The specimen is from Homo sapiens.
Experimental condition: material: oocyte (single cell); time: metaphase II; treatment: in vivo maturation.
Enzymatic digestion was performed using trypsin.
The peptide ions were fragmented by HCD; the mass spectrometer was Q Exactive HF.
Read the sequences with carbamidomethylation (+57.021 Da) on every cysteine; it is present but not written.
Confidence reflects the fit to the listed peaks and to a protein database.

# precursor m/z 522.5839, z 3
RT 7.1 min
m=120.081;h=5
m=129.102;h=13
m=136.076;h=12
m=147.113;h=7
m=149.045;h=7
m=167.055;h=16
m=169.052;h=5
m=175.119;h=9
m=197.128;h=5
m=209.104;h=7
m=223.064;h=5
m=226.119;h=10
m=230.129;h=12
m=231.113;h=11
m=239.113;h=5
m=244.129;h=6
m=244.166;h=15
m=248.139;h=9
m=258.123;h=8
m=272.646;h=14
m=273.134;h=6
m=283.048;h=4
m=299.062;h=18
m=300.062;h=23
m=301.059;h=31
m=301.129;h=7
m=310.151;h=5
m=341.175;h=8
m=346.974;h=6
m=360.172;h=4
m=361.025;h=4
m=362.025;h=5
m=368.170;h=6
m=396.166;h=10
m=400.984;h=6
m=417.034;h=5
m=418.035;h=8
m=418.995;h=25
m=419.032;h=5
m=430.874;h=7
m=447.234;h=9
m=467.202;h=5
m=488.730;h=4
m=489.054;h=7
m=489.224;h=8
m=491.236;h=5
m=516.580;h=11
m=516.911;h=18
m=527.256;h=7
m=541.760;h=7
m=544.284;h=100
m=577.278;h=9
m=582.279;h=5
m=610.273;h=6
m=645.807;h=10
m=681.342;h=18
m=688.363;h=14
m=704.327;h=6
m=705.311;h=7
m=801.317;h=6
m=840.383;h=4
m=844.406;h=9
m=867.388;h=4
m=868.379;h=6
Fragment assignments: 175.119 (y1), 447.234 (y4), 544.284 (y5), 272.646 (y5(2+)), 681.342 (y6), 341.175 (y6(2+)), 844.406 (y7), 491.236 (y8(2+)), 541.760 (y9(2+)), 577.278 (y10(2+)), 645.807 (y11(2+)), 430.874 (y11(3+)), 527.256 (y5-NH3), 258.123 (b2-H2O), 396.166 (b3-NH3), 467.202 (b4-NH3), 704.327 (b6-H2O), 705.311 (b6-NH3), 867.388 (b7-H2O), 868.379 (b7-NH3), 248.139 (a2), 516.580 (parent-H2O(3+)), 516.911 (parent-NH3(3+)), 209.104 (HA internal), 239.113 (TH internal), 273.134 (HY-CO internal), 301.129 (HY internal), 310.151 (HAT internal), 120.081 (immonium F), 136.076 (immonium Y)
Shortlist:
1) QFHATHYHPSNAR	99%
Mods: none | Elemental formula: C69H96N24O19 | Monoisotopic mass: 1564.7284 Da | Precursor error: +1.0 ppm | Explained intensity: 52% | Protein match: Presequence protease, mitochondrial (PITRM1, Q5JRX3) | Location: 252-264 | Taxon: Homo sapiens | Order not shown by the fragments: Q1-F2, S10-A12